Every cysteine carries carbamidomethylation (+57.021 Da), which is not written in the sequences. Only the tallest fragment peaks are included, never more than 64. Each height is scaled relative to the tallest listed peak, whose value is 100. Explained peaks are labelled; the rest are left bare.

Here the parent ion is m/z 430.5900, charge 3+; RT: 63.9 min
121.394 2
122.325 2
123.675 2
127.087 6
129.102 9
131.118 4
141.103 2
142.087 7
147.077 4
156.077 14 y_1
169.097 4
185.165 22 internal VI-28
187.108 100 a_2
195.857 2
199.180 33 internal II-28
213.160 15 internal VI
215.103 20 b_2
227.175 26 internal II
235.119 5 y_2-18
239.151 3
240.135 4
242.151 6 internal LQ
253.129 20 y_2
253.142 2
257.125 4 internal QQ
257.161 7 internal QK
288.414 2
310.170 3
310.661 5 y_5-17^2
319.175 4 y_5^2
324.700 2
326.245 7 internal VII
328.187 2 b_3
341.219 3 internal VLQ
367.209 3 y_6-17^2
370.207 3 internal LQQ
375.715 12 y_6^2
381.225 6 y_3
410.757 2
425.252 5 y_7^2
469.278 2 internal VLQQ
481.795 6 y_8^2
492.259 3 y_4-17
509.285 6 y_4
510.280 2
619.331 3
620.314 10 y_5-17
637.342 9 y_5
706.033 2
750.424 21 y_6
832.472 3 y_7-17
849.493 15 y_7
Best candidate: DVIIVLQQKPH
ID confidence: firm, 99%
Other possibilities: -
Formula: C59H100N16O16
Theoretical neutral mass: 1288.7503 Da
Source protein: DnaJ homolog subfamily A member 2-like (LOC113501015, A0A7E5WAV9)
Organism: Trichoplusia ni
Measured neutral mass: 1288.748 Da
Order not shown by the fragments: D1-V2

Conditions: Organism: Trichoplusia ni. Sample details: strain: High Five cells; material: purified recombinant human UBR4/KCMF1/CALM1 complex with copurified insect proteins; extract: HisTrap affinity and size-exclusion purification. Enzyme: Asp-N. The measurements used Orbitrap Exploris 480 as the mass spectrometer and HCD for fragmentation.